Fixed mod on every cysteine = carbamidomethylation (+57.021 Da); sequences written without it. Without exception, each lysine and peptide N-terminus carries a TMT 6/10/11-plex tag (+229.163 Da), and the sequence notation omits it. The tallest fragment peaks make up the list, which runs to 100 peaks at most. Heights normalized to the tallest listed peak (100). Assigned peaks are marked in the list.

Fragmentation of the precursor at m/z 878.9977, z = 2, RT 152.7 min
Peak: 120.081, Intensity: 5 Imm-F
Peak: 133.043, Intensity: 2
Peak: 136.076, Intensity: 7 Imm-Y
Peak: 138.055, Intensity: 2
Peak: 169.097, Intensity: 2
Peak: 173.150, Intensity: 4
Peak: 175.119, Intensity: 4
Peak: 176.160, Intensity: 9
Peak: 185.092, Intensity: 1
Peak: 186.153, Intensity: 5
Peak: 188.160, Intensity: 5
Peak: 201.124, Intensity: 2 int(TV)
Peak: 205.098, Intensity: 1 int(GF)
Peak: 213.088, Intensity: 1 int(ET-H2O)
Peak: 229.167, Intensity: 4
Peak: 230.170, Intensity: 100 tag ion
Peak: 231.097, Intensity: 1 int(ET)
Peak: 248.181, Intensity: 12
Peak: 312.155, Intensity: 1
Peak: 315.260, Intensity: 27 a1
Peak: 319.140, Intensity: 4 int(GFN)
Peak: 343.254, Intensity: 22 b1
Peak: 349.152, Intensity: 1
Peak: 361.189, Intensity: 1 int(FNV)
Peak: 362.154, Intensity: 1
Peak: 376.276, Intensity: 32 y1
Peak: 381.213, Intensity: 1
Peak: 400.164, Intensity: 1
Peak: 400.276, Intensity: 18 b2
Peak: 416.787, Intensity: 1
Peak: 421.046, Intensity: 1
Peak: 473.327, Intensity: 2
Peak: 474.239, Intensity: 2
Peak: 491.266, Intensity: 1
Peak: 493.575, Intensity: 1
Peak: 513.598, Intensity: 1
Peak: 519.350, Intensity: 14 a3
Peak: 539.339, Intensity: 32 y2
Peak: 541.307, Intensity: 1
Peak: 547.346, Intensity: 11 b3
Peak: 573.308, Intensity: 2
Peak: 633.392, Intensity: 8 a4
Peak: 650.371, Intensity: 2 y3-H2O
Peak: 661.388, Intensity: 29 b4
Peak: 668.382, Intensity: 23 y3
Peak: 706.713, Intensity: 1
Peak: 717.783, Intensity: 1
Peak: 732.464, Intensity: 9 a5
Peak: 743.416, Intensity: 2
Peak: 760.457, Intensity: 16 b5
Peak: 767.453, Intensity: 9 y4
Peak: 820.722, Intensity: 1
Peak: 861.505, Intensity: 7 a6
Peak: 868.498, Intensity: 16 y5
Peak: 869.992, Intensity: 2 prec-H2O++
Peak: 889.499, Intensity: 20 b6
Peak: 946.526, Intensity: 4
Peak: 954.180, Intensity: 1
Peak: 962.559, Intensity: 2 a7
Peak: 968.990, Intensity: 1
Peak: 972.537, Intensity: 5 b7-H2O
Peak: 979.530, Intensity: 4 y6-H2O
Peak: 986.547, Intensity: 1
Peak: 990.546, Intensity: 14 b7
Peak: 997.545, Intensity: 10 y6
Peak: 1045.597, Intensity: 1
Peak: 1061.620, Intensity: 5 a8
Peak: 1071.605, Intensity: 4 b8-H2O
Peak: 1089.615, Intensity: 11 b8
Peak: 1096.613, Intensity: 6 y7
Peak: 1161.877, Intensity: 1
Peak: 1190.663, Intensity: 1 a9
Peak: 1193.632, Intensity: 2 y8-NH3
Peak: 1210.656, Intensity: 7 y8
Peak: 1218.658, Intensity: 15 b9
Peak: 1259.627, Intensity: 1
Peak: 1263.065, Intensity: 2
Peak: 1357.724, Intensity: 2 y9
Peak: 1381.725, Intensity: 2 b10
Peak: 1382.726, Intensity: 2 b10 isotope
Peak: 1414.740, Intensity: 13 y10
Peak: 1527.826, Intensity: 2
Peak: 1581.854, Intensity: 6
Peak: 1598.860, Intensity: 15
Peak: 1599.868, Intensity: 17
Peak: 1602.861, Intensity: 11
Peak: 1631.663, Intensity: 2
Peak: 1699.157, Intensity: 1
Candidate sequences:
* IGFNVETVEYK, firm
Share of listed intensity explained: 79%; Cleavages seen: 10 of 10; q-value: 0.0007; Precursor neutral mass: 1755.981 Da; Specificity: one end was not made by the enzyme

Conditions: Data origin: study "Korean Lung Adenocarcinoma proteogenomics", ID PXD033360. Species of origin: Homo sapiens. Sample conditions: material: lung tissue; clinical group: never-smoker lung adenocarcinoma without EGFR or ALK alteration; extract: tryptic peptides, high-pH reversed-phase fraction, global proteome; fraction: 5. Protein cleavage by trypsin. Fragmentation by HCD; spectra measured on Q Exactive.